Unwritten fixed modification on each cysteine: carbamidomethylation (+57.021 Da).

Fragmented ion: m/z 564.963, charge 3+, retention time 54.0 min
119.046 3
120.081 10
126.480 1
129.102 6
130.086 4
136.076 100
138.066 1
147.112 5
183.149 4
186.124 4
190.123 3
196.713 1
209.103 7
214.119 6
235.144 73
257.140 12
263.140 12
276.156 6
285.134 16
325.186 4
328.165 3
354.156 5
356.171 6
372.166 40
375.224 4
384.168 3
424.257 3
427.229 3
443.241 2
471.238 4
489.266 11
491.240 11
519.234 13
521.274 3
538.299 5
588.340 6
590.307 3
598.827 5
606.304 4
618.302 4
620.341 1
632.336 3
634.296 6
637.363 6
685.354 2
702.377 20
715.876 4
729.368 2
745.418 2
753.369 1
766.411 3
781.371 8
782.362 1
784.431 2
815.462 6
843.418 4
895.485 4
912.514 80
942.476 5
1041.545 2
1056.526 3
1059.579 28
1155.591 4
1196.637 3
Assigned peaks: 136.08 Y immonium, 912.51 y8, 235.14 a2, 372.17 int. YAH, 1059.58 y9, 702.38 y6, 285.13 int. HF, 519.23 int. YAHF, 257.14 int. HF-CO, 263.14 b2, 489.27 y4, 120.08 F immonium, 781.37 b6, 209.10 int. AH, 356.17 int. AHF, 637.36 int. PINVNV, 588.34 y5, 214.12 int. NV, 634.30 b5, 815.46 y7, 276.16 y2, 129.10 y1-H2O, 538.30 int. PINVN, 147.11 y1, 598.83 y10^2+, 606.30 a5, 715.88 y12^2+, 375.22 y3, 895.49 y8-NH3, 325.19 int. PIN, 130.09 y1-NH3, 186.12 int. NV-CO, 471.24 int. VYAH, 427.23 int. NVNV, 1196.64 y10, 424.26 int. PINV, 590.31 y10-NH3^2+, 685.35 y6-NH3, 753.37 a6
What it could be:
* YVYAHFPINVNVEK: very strong, 99%
Modified residues: none; Molecular formula: C81H117N19O21; Monoisotopic mass: 1691.8671 Da; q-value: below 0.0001; Source protein: Large ribosomal subunit protein uL6 alpha-beta domain-containing protein (SMACR_04274, A0A8S9A2S4); Precursor neutral mass: 1691.867 Da

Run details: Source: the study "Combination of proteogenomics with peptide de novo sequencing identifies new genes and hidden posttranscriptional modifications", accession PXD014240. Derived from Sordaria macrospora. The sample: strain: R19027 (wild type); genotype: wild type; genome: PRJNA391581; material: mycelium; time: 7 days; medium: BMM liquid medium; method: trypsin digestion, pH 8. Enzyme used for proteolysis: trypsin.